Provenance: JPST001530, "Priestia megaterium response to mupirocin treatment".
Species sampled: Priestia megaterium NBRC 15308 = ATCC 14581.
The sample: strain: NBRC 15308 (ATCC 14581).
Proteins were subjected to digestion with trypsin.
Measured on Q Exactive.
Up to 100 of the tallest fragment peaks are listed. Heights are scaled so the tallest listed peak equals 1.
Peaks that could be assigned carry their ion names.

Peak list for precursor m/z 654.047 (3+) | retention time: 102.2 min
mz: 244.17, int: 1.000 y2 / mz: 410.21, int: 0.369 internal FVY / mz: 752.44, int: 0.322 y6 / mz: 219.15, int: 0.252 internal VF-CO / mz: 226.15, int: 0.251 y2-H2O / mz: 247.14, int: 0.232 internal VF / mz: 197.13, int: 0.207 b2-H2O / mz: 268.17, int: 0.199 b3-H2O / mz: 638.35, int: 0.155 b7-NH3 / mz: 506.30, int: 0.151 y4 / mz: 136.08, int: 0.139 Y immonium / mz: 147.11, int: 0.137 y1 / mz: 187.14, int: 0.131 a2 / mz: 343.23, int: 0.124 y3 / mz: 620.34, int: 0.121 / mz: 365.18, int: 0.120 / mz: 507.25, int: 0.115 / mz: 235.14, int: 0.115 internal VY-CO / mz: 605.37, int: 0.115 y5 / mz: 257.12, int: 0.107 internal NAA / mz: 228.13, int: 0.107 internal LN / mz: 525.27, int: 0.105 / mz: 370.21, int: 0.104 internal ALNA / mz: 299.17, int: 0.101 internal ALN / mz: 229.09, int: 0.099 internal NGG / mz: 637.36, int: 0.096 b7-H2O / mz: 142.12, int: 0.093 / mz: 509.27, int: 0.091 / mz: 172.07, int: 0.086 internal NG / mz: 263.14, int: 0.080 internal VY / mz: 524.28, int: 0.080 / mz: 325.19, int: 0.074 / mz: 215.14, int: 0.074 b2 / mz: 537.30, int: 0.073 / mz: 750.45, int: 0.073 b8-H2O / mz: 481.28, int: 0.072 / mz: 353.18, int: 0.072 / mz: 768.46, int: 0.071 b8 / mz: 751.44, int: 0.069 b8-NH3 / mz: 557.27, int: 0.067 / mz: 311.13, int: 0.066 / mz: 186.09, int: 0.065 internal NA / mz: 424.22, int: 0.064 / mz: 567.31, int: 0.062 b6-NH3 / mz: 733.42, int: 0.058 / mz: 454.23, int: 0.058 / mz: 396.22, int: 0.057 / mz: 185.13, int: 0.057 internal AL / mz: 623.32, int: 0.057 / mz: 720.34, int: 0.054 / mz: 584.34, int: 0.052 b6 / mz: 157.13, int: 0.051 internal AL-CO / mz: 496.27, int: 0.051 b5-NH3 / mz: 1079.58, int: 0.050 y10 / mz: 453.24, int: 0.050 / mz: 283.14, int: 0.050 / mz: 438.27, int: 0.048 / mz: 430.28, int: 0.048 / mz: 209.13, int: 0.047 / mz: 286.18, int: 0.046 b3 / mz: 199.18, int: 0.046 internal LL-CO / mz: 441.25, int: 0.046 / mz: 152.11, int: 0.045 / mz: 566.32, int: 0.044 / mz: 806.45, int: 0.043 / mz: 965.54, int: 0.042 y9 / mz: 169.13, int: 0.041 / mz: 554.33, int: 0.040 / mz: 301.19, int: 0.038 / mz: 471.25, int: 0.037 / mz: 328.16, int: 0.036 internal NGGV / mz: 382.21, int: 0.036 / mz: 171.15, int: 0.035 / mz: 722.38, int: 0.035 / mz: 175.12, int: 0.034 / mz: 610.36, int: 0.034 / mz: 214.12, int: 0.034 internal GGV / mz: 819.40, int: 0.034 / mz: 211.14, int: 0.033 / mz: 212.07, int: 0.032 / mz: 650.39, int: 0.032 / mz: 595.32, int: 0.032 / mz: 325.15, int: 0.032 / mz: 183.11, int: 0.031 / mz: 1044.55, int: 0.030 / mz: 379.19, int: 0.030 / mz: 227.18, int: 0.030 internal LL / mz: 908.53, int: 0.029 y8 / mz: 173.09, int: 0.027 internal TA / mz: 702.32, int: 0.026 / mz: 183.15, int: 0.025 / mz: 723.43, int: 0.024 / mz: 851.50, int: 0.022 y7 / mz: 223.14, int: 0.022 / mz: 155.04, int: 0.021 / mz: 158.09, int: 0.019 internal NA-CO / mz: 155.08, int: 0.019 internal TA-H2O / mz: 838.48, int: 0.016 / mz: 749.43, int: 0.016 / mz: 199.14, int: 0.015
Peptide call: LTALNAALLNGGVFVYVPK
Conf.: near certain
Lower-ranked matches: none close
Modifications: none
Molecular formula: C93H150N22O24